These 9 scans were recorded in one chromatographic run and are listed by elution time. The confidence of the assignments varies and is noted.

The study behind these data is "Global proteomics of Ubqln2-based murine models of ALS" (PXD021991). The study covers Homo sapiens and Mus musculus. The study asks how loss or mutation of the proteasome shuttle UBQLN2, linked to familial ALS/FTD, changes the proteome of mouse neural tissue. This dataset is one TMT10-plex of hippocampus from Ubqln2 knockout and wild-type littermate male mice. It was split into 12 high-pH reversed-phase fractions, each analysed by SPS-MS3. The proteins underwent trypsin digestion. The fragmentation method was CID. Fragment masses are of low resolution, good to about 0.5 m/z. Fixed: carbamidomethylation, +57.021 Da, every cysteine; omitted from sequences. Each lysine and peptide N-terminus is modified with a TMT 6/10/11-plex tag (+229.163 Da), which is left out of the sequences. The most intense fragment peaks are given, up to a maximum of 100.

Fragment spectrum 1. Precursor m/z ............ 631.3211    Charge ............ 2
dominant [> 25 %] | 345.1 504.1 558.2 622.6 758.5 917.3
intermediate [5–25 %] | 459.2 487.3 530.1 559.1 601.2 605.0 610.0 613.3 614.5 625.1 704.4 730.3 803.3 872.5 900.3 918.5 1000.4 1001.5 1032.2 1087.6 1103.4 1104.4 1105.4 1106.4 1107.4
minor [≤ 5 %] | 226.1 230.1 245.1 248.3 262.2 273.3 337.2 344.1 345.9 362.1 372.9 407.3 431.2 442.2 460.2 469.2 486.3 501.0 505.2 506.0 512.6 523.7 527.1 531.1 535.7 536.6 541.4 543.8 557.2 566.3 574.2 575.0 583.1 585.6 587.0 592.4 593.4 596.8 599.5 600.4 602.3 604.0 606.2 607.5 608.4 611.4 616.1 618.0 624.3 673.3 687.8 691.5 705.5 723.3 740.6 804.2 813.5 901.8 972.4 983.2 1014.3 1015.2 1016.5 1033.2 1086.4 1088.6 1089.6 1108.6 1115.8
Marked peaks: 504.1 y4+, 704.4 y6+ +AE, 803.3 y7+ +V, 917.3 y8+ +N, 345.1 b1+ +N(+0.98), 459.2 b2+ +N, 558.2 b3+ +V, 758.5 b5+ +AE, 1000.4 b7+ +NQ, 1087.6 b8+ +S, 245.1 y2-NH3+, 900.3 y8-NH3+, 431.2 a2+, 530.1 a3+, 730.3 a5+, 622.6 precursor-H2O++, 460.2 b2+ isotope, 505.2 y4+ isotope, 559.1 b3+ isotope, 705.5 y6+ isotope, 804.2 y7+ isotope, 1001.5 b7+ isotope, 1088.6 b8+ isotope
Match: N(+0.98)NVAENQSR - more likely than not; else NN(+0.98)VAENQSR - less likely

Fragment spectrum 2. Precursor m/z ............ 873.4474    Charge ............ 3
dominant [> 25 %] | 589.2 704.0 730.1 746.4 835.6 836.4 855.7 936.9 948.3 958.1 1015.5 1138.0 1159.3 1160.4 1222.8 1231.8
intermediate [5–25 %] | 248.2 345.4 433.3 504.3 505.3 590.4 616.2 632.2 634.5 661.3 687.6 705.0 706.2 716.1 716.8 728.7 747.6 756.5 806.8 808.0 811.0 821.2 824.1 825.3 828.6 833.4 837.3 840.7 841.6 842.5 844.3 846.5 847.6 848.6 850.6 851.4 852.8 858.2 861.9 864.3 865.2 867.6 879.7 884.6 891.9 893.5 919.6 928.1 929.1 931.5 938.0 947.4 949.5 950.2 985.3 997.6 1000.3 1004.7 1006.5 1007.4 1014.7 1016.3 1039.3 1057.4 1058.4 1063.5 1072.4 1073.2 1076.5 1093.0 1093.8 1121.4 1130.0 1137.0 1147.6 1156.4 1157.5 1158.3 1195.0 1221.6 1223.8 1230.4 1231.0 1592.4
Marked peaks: 433.3 y2+ +GK, 504.3 y3+ +A, 746.4 y5+ +LE, 948.3 y7+ +SD, 1063.5 y8+ +N(+0.98), 808.0 y11++ +PKP, 893.5 y13++ +NG, 958.1 y14++ +E, 1015.5 y15++ +D, 1073.2 y16++ +D, 1138.0 y17++ +E, 589.2 b3+ +DED, 704.0 b4+ +D, 833.4 b5+ +E, 947.4 b6+ +N, 730.1 b9++ +GPK, 835.6 b11++ +PN(+0.98), 879.7 b12++ +S, 936.9 b13++ +D, 1058.4 b15++ +LE, 616.2 y4-NH3+, 844.3 y6-NH3+, 931.5 y7-NH3+, 884.6 y13-H2O++, 1006.5 y15-H2O++, 867.6 precursor-H2O+++, 505.3 y3+ isotope, 747.6 y5+ isotope, 949.5 y7+ isotope
Match: DEDDENGPKPN(+0.98)SDLEAGK - highly likely
Share of listed intensity explained: 45%

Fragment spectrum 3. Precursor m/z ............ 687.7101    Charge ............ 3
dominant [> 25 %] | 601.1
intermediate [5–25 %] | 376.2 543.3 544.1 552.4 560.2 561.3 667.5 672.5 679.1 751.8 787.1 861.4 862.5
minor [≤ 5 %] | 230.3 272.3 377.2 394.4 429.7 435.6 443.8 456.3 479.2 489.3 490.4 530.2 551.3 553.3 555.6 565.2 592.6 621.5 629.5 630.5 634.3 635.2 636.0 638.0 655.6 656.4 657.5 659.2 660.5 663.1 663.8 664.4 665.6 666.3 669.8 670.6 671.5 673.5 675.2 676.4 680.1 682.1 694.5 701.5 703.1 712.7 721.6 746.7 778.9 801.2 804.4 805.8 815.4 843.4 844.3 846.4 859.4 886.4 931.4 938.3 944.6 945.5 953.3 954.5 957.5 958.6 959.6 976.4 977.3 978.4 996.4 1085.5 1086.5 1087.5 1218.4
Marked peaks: 376.2 y1+ +K, 489.3 y2+ +I, 560.2 y3+ +A, 675.2 y4+ +D, 861.4 y6+ +GE, 976.4 y7+ +N(+0.98), 443.8 b6++, 479.2 b7++ +A, 601.1 b9++ +QN(+0.98), 629.5 b10++ +G, 751.8 b12++ +ED, 787.1 b13++ +A, 377.2 y1+ isotope, 490.4 y2+ isotope, 561.3 y3+ isotope, 977.3 y7+ isotope
Match: RLGCVAAQN(+0.98)GEDAIK - almost certain
Share of listed intensity explained: 53%; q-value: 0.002

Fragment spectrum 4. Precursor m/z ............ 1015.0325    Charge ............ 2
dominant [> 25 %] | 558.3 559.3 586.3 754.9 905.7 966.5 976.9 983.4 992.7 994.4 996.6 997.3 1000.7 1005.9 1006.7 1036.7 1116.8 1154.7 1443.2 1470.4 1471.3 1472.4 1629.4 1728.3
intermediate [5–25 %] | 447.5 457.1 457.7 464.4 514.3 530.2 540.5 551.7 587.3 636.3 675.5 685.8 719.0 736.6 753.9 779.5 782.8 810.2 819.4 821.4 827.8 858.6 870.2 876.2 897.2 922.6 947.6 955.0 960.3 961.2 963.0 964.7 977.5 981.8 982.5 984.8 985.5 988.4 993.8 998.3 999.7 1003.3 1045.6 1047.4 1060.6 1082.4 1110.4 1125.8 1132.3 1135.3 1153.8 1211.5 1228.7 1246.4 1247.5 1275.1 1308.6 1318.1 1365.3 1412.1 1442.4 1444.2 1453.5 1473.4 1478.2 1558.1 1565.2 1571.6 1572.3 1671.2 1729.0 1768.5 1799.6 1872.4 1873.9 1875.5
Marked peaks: 464.4 y4+, 1003.3 y11+, 1060.6 y12+ +G, 1470.4 y17+, 1571.6 y18+ +T, 457.1 b3+ +AVG, 558.3 b4+ +T, 1082.4 b11+, 530.2 a4+, 1005.9 precursor-H2O++, 1471.3 y17+ isotope
Match: AVGTPGANAGGAGPGISAMSR selected as M+1 - almost certain
Share of listed intensity explained: 18%; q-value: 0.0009

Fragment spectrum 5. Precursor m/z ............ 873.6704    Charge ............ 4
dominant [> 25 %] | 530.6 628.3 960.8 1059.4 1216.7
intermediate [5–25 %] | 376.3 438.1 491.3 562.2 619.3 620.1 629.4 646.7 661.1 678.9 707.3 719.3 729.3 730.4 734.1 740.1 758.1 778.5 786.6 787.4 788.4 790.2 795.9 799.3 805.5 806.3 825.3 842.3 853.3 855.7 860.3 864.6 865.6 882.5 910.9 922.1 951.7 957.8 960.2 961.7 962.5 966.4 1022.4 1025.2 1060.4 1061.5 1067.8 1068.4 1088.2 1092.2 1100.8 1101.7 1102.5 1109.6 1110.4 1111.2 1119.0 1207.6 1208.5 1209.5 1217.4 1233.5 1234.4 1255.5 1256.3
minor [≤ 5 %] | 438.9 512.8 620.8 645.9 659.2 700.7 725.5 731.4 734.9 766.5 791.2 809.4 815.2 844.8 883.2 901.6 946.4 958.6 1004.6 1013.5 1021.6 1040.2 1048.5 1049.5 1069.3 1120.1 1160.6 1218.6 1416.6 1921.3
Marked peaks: 376.3 y1+ +K, 491.3 y2+ +D, 707.3 y4+ +SE, 778.5 y5+ +A, 438.1 y6++ +P, 1059.4 y8+ +PS, 1255.5 y10+ +PV, 628.3 y10++, 678.9 y11++ +T, 729.3 y12++ +T, 786.6 y13++ +N, 864.6 y15++ +GV, 922.1 y16++ +D, 957.8 y17++ +A, 1416.6 y25++, 659.2 b4+, 1048.5 b7+ +EME, 1233.5 b9+ +GQ, 882.5 b14++, 910.9 b15++ +G, 960.8 b16++ +V, 1068.4 b18++ +NT, 1216.7 b21++ +TPV, 1109.6 b19-H2O++, 1207.6 b21-H2O++, 1256.3 b22-H2O++, 530.6 y8++ or b3+, 1060.4 y8+ isotope
Match: QTAEEMEGQSQEADGVNTTPVPSPASEDK selected as M+1 - highly likely
Share of listed intensity explained: 46%; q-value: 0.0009

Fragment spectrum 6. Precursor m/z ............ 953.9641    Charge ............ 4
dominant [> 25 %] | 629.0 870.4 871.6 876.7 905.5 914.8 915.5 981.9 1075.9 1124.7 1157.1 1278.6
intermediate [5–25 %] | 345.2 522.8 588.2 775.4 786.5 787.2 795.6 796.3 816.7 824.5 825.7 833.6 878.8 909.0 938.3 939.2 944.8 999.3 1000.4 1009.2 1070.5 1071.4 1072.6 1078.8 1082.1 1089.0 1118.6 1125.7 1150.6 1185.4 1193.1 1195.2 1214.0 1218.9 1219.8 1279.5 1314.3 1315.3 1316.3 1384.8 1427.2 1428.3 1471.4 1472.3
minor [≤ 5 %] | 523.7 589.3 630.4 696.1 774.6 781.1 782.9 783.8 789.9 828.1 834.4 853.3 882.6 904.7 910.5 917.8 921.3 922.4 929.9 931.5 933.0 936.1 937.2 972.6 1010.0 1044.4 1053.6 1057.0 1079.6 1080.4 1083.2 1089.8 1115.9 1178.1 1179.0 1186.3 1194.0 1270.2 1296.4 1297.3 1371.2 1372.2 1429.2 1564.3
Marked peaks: 345.2 y3+ +IGR, 870.4 y8+, 999.3 y9+ +E, 1070.5 y10+ +A, 1185.4 y11+ +D, 1082.1 y20++, 1278.6 y23++ +YET, 1384.8 y25++ +PD, 1075.9 y27+++ +VK, 588.2 b3+ +END, 522.8 b5++ +VK, 629.0 b7++ +PD, 825.7 b10++ +YET, 1009.2 b14++, 1124.7 b16++ +CA, 1193.1 b17++ +H, 833.6 b18+++ +L, 876.7 b19+++ +E, 914.8 b20+++ +D, 981.9 b22+++ +AE, 1314.3 b19++ or y12+, 589.3 b3+ isotope, 871.6 y8+ isotope, 1000.4 y9+ isotope, 1071.4 y10+ isotope, 1186.3 y11+ isotope
Match: ENDVKPDYETPAAQCAHLEDAEPQNADIGR selected as M+1 - almost certain
Share of listed intensity explained: 53%; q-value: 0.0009

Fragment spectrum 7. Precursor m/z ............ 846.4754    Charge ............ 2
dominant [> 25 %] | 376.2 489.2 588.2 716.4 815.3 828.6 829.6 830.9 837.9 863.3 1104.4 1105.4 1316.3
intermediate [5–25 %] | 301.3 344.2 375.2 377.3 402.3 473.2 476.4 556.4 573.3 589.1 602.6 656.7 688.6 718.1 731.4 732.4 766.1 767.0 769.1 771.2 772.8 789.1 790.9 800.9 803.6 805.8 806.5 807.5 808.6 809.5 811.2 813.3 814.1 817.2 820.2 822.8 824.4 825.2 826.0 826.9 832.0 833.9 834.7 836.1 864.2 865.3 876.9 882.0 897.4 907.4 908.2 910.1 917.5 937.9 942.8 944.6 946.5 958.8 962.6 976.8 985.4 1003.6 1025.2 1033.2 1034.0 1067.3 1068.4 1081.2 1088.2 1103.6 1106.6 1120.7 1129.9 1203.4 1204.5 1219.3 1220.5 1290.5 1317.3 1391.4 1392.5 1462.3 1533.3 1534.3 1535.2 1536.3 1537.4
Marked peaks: 376.2 y1+ +K, 489.2 y2+ +L, 716.4 y5+ +GAV, 829.6 y6+ +L, 944.6 y7+ +D, 1219.3 y9+ +DC, 1290.5 y10+ +A, 1391.4 y11+ +T, 301.3 b1+ +A, 402.3 b2+ +T, 473.2 b3+ +A, 863.3 b6+ +DCD, 1033.2 b8+ +LG, 1203.4 b10+ +AV, 588.2 b4+ or y3+, 1104.4 y8+ or b9+, 864.2 b6+ isotope, 1204.5 b10+ isotope, 1220.5 y9+ isotope, 1392.5 y11+ isotope
Match: ATADCDLGAVLK - almost certain
Share of listed intensity explained: 39%; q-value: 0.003; Peptide ends: one end was not made by the enzyme

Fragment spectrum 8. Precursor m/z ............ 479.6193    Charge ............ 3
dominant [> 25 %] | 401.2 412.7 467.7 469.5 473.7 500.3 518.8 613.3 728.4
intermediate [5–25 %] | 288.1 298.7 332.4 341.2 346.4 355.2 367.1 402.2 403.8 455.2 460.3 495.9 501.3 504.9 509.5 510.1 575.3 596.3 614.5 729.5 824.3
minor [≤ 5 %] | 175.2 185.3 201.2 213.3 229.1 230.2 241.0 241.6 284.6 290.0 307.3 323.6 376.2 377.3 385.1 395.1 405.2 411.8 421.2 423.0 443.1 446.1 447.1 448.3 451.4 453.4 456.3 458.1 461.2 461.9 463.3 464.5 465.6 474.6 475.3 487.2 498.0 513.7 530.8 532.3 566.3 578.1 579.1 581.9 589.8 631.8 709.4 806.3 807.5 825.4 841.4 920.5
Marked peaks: 288.1 y2+ +IR, 401.2 y3+ +I, 500.3 y4+ +V, 613.3 y5+ +L, 307.3 y5++, 728.4 y6+ +D, 841.4 y7+ +L, 367.1 b1+ +H, 355.2 b4++ +NN(+0.98)L, 824.3 b5+ +D, 412.7 b5++, 469.5 b6++ +L, 518.8 b7++ +V, 575.3 b8++ +I, 578.1 b3-H2O+, 806.3 b5-H2O+, 403.8 b5-H2O++, 460.3 b6-H2O++, 298.7 b3++ or y5-NH3++, 596.3 b3+ or y5-NH3+, 473.7 precursor-H2O+++, 402.2 y3+ isotope, 501.3 y4+ isotope, 579.1 b3-H2O+ isotope, 614.5 y5+ isotope, 729.5 y6+ isotope, 825.4 b5+ isotope
Match: HNN(+0.98)LDLVIIR - about even; else HN(+0.98)NLDLVIIR - about even

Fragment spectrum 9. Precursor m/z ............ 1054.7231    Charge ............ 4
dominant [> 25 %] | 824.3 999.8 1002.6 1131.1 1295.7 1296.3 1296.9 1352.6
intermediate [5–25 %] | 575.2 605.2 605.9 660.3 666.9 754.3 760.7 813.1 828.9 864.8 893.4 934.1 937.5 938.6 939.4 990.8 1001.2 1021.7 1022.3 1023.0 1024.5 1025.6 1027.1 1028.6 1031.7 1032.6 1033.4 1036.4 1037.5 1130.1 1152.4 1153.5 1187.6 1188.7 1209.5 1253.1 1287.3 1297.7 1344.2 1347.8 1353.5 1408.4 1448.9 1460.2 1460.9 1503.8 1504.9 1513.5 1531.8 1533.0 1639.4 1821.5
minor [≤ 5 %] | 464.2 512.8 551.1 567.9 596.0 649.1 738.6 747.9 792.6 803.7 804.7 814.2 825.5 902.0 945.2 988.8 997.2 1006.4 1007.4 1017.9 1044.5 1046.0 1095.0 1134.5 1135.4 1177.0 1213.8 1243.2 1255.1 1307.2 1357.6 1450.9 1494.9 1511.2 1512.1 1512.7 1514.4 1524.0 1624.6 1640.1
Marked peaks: 575.2 y4+, 828.9 y14++, 893.4 y15++ +E, 999.8 y17++ +PD, 1296.3 y22++, 1352.6 y23++ +L, 1460.2 y25++ +SQ, 1002.6 y26+++ +S, 464.2 b2+ +YA, 824.3 b6+, 937.5 b7+ +L, 1024.5 b8+ +S, 1152.4 b9+ +Q, 1209.5 b10+ +G, 813.1 b14++, 1512.7 b26++, 1347.8 b35+++, 1006.4 b8-H2O+, 1503.8 y26++ or b26-H2O++, 825.5 b6+ isotope, 938.6 b7+ isotope, 1007.4 b8-H2O+ isotope, 1025.6 b8+ isotope, 1153.5 b9+ isotope
Match: YASSGELSQGSSQLSEDFDPDEHSLQGSELDDERDR selected as M+1 - highly likely; else YASSGELSQ(+0.98)GSSQLSEDFDPDEHSLQGSELDDERDR - less likely
Share of listed intensity explained: 43%; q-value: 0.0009